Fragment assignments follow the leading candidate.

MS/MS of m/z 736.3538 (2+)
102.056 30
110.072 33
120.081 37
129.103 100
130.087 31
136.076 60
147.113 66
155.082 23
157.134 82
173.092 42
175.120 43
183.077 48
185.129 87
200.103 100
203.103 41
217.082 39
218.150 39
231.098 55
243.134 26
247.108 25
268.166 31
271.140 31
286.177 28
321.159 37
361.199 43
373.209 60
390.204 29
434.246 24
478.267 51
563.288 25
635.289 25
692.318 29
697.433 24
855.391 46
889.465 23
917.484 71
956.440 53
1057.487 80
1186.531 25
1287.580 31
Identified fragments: y_1 = 147.113, y_2 = 218.150, y_3 = 321.159, y_4 = 434.246, y_5 = 563.288, y_7 = 855.391, y_8 = 956.440, y_9 = 1057.487, y_10 = 1186.531, y_11 = 1287.580, b_2 = 185.129, b_3 = 286.177, y_1-H2O = 129.103, y_1-NH3 = 130.087, y_11-H2O^2 = 635.289, b_3-H2O = 268.166, a_2 = 157.134, internal-AT-H2O = 155.082, internal-AT = 173.092, internal-TT = 203.103, internal-TE = 231.098, internal-EI = 243.134, imm E = 102.056, imm Y = 136.076
Leading candidate: LATETTYEEICAK 0.99
Modified residues: none
Elemental formula: C63H102N14O24S
Theoretical neutral mass: 1470.6912 Da
Error: +1.2 ppm
Explained intensity: 61%
Taxon: Ectocarpus siliculosus
Neutral mass: 1470.693 Da
Residues the ladder does not order: L1-A2, Y7-E8

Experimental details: The sample analysed here came from Ectocarpus siliculosus. The sample: strain: Ec32; material: histones from isolated nuclei; extract: acid-extracted histones, SDS-PAGE gel band, protease digest. The digestion used trypsin. Peptides were fragmented with HCD and the spectra were recorded on Q Exactive HF-X.